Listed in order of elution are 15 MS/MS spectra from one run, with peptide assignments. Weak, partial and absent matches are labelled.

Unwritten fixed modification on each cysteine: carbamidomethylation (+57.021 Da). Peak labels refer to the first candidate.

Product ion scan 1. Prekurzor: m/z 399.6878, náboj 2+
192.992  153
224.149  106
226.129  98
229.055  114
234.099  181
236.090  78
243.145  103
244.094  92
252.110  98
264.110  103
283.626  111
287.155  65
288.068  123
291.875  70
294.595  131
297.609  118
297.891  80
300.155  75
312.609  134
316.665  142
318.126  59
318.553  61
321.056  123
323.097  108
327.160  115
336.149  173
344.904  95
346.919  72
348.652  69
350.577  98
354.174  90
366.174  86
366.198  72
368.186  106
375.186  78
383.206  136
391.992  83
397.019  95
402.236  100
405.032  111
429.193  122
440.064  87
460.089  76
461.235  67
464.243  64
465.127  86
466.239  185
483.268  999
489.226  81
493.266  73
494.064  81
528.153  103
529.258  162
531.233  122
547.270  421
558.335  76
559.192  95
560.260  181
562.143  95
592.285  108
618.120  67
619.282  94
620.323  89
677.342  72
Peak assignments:
  547.270 y5+
  252.110 b3+ +GGH
  383.206 y4-NH3+
  483.268 y5-CH4SO+
  620.323 y6-CH4SO+
  234.099 b3-H2O+
  560.260 b7-CH4SO+
Top hit: GGHM(+15.99)PGAR
Assignment confidence: toss-up, 60%
Other possibilities: none

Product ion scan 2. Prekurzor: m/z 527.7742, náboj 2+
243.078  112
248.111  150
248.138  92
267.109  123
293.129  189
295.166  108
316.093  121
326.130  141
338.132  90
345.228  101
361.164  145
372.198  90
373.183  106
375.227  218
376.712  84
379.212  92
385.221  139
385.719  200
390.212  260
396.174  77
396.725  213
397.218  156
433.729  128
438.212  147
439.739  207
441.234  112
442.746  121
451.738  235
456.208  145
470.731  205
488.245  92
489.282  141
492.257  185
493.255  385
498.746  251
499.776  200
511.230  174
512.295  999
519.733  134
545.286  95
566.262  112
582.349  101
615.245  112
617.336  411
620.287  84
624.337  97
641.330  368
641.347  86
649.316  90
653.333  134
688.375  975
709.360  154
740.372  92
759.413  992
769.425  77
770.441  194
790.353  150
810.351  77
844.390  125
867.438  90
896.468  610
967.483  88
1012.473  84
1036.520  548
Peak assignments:
  390.212 y3+ +QSR
  489.282 y4+ +V
  617.336 y5+ +Q
  688.375 y6+ +A
  759.413 y7+ +A
  896.468 y8+ +H
  492.257 y9++ +S
  438.212 b5+
  566.262 b6+ +Q
  372.198 y3-H2O+
  373.183 y3-NH3+
  439.739 y8-H2O++
Top hit: ASHAAQVQSR
Assignment confidence: near certain, 99%
Other possibilities: none

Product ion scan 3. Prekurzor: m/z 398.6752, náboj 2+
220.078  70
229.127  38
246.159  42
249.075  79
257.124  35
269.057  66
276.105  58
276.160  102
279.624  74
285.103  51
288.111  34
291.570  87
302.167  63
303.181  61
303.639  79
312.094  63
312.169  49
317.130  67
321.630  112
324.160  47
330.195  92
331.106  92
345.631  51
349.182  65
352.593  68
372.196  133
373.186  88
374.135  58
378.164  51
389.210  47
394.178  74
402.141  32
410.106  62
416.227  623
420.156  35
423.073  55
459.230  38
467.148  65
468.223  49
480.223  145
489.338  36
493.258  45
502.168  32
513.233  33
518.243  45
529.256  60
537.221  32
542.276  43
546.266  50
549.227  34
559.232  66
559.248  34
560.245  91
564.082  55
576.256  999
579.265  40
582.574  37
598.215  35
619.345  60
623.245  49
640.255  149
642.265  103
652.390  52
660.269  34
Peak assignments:
  246.159 y2+ +AR
  480.223 y4+ +SM(+15.99)
  640.255 y5+ +C
  317.130 b3+ +GVC
  229.127 y2-NH3+
  416.227 y4-CH4SO+
  576.256 y5-CH4SO+
Top hit: GVCSM(+15.99)AR
Assignment confidence: very likely, 90%
Other possibilities: none

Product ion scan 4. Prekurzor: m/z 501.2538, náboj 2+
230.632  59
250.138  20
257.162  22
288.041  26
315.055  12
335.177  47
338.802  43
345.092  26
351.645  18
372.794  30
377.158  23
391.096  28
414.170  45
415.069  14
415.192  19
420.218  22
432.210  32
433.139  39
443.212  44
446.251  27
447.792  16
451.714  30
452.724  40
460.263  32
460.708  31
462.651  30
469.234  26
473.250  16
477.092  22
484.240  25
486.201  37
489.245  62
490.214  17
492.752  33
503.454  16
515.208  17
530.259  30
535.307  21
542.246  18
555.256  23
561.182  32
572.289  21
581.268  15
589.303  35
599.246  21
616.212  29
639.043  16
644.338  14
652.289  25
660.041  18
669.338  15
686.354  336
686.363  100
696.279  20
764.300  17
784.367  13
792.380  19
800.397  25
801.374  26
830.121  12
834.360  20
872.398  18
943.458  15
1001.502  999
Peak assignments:
  460.263 y3+ +ERR
  589.303 y4+ +E
  686.354 y5+ +P
  801.374 y6+ +D
  451.714 y7++ +T
  542.246 b5+
  572.289 y4-NH3+
  669.338 y5-NH3+
  784.367 y6-NH3+
  443.212 y7-NH3++
  1001.502 precursor+
Top hit: VTDPEERR
Assignment confidence: near certain, 99%
Other possibilities: none

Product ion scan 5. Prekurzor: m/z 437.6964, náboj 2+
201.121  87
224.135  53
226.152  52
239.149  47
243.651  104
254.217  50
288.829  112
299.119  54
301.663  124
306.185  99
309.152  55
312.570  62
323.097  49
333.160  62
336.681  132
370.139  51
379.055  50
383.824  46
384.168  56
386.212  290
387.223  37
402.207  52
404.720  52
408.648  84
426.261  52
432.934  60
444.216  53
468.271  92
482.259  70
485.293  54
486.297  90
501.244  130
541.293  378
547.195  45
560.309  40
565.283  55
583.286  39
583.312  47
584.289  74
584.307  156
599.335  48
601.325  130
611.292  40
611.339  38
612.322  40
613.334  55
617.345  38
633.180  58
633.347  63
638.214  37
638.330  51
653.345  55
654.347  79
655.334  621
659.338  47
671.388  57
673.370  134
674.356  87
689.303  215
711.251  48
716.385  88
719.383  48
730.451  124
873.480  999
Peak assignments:
  386.212 y3+ +PNR
  501.244 y4+ +D
  689.303 y6+ +GM
Top hit: GQGMDPNR
Assignment confidence: very likely, 90%
Other possibilities: none

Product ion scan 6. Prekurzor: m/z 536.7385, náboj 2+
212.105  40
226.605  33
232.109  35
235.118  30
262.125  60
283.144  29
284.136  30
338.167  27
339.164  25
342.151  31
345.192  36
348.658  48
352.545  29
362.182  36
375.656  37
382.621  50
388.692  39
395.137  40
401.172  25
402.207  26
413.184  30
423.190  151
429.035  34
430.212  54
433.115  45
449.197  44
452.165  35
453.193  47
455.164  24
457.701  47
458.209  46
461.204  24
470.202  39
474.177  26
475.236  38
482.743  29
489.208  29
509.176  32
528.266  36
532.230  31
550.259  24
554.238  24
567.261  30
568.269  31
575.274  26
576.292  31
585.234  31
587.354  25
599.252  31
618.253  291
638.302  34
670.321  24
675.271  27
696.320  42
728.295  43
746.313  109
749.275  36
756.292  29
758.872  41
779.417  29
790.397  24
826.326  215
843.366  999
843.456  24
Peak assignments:
  618.253 y5+
  746.313 y6+ +Q
  843.366 y7+ +P
  457.701 y8++ +A
  728.295 y6-H2O+
  826.326 y7-NH3+
  413.184 y7-H2O++
  449.197 y8-NH3++
  212.105 b3-H2O+
  430.212 internal-PQGF
Top hit: ASAPQGFHEE
Assignment confidence: very likely, 90%
Other possibilities: none

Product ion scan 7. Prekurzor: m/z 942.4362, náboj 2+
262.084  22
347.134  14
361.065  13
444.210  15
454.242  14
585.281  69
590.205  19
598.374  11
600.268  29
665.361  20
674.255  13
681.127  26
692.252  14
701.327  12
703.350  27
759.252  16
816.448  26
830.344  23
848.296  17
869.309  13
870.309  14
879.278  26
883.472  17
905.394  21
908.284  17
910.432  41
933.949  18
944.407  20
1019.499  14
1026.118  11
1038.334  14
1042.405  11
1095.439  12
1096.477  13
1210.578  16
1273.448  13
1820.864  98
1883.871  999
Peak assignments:
  585.281 y11++
  262.084 b3+ +GGM(+15.99)
  830.344 b8+
  910.432 precursor-CH4SO++
  1883.871 precursor+
Top hit: GGM(+15.99)LPQDDTAPGQRPGDR
Assignment confidence: toss-up, 60%
Other possibilities: none

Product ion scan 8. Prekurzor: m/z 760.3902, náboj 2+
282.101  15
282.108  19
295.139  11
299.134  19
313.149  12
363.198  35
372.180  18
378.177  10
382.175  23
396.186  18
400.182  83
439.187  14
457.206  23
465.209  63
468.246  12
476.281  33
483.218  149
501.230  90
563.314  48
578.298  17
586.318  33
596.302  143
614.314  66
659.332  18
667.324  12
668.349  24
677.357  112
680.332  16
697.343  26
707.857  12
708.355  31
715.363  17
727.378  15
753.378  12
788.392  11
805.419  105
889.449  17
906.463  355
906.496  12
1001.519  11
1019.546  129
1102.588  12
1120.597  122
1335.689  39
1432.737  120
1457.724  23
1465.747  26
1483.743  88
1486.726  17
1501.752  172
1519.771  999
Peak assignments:
  363.198 y3+ +TSR
  476.281 y4+ +L
  563.314 y5+ +S
  677.357 y6+ +N
  805.419 y7+ +Q
  906.463 y8+ +T
  1019.546 y9+ +I
  1120.597 y10+ +T
  1335.689 y12+ +NT
  668.349 y12++
  1432.737 y13+ +P
  299.134 b3+ +SPN
  400.182 b4+ +T
  501.230 b5+ +T
  614.314 b6+ +I
  715.363 b7+ +T
  788.392 y7-NH3+
  1102.588 y10-H2O+
  708.355 y13-NH3++
  282.108 b3-NH3+
  382.175 b4-H2O+
  483.218 b5-H2O+
  596.302 b6-H2O+
  586.318 a6+
  1519.771 precursor+
  295.139 internal-PNT-H2O
  313.149 internal-PNT
Top hit: SPNTTITQNSLTSR
Assignment confidence: near certain, 99%
Other possibilities: none

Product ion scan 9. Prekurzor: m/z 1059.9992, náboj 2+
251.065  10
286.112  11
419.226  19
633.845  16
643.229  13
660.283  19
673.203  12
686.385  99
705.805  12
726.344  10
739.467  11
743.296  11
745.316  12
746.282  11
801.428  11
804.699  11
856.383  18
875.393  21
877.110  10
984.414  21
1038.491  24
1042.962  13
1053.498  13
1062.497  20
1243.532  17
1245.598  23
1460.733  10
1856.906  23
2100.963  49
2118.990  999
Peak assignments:
  419.226 y4+
  686.385 y7+ +PGL
  1245.598 y13+
  286.112 b4+
  643.229 b8-NH3+
  743.296 b9-H2O+
  856.383 b10-H2O+
  1243.532 b14-H2O+
  2118.990 precursor+
Top hit: GGGNSDTATIQSTAGDPGLNSAK
Assignment confidence: toss-up, 60%
Other possibilities: none

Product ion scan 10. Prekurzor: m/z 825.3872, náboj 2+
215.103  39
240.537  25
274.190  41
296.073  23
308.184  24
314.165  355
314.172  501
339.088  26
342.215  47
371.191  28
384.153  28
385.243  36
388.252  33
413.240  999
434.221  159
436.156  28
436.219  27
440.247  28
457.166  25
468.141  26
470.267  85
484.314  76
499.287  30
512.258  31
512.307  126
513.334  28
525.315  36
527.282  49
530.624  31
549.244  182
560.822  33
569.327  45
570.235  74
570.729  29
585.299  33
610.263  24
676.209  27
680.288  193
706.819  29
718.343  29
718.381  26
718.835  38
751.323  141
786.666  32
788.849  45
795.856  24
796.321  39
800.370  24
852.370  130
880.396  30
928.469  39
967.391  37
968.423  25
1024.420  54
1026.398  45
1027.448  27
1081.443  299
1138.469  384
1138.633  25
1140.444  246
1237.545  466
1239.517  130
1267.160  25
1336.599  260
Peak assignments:
  274.190 y2+ +VR
  434.221 y3+ +C
  549.244 y4+ +D
  680.288 y5+ +M
  751.323 y6+ +A
  852.370 y7+ +T
  967.391 y8+ +D
  1024.420 y9+ +G
  1081.443 y10+ +G
  1138.469 y11+ +G
  1237.545 y12+ +V
  1336.599 y13+ +V
  718.343 y14++ +V
  215.103 b2+ +DV
  314.172 b3+ +V
  413.240 b4+ +V
  512.307 b5+ +V
  569.327 b6+ +G
  610.263 y12-H2O++
  385.243 a4+
  484.314 a5+
Top hit: DVVVVGGGDTAMDCVR
Assignment confidence: near certain, 99%
Other possibilities: none

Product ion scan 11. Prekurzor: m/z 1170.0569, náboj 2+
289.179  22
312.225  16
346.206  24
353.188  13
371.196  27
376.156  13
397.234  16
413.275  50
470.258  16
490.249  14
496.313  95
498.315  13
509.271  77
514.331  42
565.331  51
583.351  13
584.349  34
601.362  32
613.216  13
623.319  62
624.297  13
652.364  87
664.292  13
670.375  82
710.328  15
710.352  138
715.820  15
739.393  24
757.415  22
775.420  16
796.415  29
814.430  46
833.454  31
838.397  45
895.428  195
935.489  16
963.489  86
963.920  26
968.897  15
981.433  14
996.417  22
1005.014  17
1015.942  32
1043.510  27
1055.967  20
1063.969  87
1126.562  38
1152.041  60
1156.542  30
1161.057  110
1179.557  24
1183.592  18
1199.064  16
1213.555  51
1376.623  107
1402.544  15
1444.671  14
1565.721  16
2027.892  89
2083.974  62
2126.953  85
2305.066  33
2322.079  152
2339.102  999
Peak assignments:
  346.206 y4+
  509.271 y5+ +Y
  623.319 y6+ +N
  710.352 y7+ +S
  838.397 y8+ +Q
  895.428 y9+ +G
  1156.542 y11+ +NF
  1213.555 y12+ +G
  1376.623 y13+ +Y
  963.920 y19++
  2027.892 y20+ +T
  2126.953 y21+ +V
  1063.969 y21++
  312.225 b3+ +IVV
  413.275 b4+ +T
  514.331 b5+ +T
  601.362 b6+ +S
  775.420 b8+ +SS
  963.489 b10+ +GM
  1126.562 b11+ +Y
  1444.671 b14+ +GNF
  496.313 b5-H2O+
  583.351 b6-H2O+
  670.375 b7-H2O+
  757.415 b8-H2O+
  814.430 b9-H2O+
  935.489 a10+
  1161.057 precursor-H2O++
  2339.102 precursor+
Top hit: IVVTTSSSGMYGNFGQSNYGAAK
Assignment confidence: near certain, 99%
Other possibilities: none

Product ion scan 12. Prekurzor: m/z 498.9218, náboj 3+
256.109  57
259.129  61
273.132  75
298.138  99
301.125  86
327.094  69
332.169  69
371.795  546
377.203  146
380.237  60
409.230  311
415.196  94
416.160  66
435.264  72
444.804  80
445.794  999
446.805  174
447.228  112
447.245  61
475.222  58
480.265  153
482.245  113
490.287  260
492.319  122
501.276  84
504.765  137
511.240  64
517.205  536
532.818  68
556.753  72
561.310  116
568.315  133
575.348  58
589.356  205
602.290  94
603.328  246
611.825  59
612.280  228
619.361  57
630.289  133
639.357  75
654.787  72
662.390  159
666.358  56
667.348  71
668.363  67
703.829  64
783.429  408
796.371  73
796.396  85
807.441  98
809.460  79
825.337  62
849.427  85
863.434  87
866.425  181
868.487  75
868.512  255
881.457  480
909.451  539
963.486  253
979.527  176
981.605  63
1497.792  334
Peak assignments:
  409.230 y3+ +PHR
  480.265 y4+ +A
  666.358 y5+ +W
  866.425 y7+ +AE
  963.486 y8+ +P
  482.245 y8++
  332.169 b3+ +MTV
  415.196 b4-H2O+
Top hit: MTVTVPAEWAPHR
Assignment confidence: very likely, 90%
Other possibilities: none

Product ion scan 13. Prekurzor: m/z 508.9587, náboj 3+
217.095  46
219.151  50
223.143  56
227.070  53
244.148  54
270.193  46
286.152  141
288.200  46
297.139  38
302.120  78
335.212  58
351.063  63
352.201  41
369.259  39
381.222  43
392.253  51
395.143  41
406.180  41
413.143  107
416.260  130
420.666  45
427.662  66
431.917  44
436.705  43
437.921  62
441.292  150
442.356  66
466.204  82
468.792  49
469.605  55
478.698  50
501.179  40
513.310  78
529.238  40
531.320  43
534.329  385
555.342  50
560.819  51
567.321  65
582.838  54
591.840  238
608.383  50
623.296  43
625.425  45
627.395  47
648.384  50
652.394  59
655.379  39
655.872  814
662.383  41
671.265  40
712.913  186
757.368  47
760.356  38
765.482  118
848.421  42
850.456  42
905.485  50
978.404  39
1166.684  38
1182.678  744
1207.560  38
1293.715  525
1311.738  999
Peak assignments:
  288.200 y2+ +LR
  416.260 y3+ +Q
  513.310 y4+ +P
  335.212 y5++ +R
  441.292 y7++ +VI
  534.329 y8++ +W
  1182.678 y9+ +D
  591.840 y9++
  655.872 y10++ +Q
  270.193 y2-H2O+
  652.394 y5-NH3+
  765.482 y6-NH3+
  582.838 y9-H2O++
  1293.715 y10-NH3+
  369.259 internal-VIR
  529.238 internal-QDWV
  555.342 internal-WVIR
Top hit: TLQDWVIRPQLR
Assignment confidence: near certain, 99%
Other possibilities: none

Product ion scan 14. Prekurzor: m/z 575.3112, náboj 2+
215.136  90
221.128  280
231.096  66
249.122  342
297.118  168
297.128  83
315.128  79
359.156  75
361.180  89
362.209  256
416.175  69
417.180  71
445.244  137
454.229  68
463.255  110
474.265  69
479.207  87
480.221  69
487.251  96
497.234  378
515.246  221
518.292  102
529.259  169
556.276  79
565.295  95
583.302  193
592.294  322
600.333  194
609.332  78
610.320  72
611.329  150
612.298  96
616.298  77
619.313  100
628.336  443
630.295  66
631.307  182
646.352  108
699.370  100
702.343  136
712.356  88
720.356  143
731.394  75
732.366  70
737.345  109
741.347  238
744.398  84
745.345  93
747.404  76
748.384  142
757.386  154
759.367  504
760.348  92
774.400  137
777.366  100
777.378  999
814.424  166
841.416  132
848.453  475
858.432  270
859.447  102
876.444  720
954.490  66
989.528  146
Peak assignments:
  249.122 b2+ +TF
  362.209 b3+ +L
  463.255 b4+ +T
  592.294 b5+ +E
  720.356 b6+ +Q
  777.378 b7+ +G
  876.444 b8+ +V
  989.528 b9+ +I
  445.244 b4-H2O+
  702.343 b6-H2O+
  759.367 b7-H2O+
  760.348 b7-NH3+
  858.432 b8-H2O+
  221.128 a2+
  848.453 a8+
  231.096 internal-TE
  297.118 internal-EQG-H2O
  315.128 internal-EQG
  359.156 internal-TEQ
  416.175 internal-TEQG
Top hit: TFLTEQGVIAA
Assignment confidence: near certain, 99%
Other possibilities: none

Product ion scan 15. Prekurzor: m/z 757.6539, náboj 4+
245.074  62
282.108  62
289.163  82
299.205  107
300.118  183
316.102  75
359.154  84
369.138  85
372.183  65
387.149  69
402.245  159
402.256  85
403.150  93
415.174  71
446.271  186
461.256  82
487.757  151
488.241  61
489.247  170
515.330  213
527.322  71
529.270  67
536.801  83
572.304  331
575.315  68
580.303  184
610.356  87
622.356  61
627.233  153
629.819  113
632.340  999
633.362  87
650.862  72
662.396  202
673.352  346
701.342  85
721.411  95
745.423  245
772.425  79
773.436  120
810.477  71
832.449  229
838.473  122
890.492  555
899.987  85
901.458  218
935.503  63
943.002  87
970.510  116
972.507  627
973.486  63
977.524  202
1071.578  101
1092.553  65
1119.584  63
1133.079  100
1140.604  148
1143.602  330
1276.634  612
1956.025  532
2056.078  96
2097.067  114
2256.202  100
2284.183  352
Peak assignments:
  446.271 y4+
  575.315 y5+ +E
  632.340 y6+ +G
  745.423 y7+ +I
  832.449 y8+ +S
  1143.602 y11+ +PDV
  572.304 y11++
  721.411 y14++ +GKL
  899.987 y17++ +EDI
  935.503 y18++ +A
  2056.078 y20+ +VS
  2256.202 y22+ +EA
  372.183 b3+ +KNE
  673.352 b6+ +TSI
  772.425 b7+ +V
  901.458 b8+ +E
  972.507 b9+ +A
  1071.578 b10+ +V
  943.002 b18++
  2097.067 b20+ +PD
  970.510 y19-NH3++
  1119.584 y22-H2O++
  1140.604 b11-H2O+
  1133.079 b22-H2O++
  403.150 internal-SAED
Top hit: KNETSIVEAVSAEDIGKLPDVSIGESIAR
Assignment confidence: near certain, 99%
Other possibilities: none

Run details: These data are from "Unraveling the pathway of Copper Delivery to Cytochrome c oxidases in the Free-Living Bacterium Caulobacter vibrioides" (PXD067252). Species: Caulobacter vibrioides NA1000. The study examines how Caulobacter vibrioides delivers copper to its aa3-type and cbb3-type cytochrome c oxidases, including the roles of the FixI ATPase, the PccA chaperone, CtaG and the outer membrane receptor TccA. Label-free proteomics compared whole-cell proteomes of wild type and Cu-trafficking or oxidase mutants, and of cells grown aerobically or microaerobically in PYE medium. Conditions of this sample: strain: NA1000; material: whole cells. The digest was prepared with trypsin. Acquired on timsTOF Pro.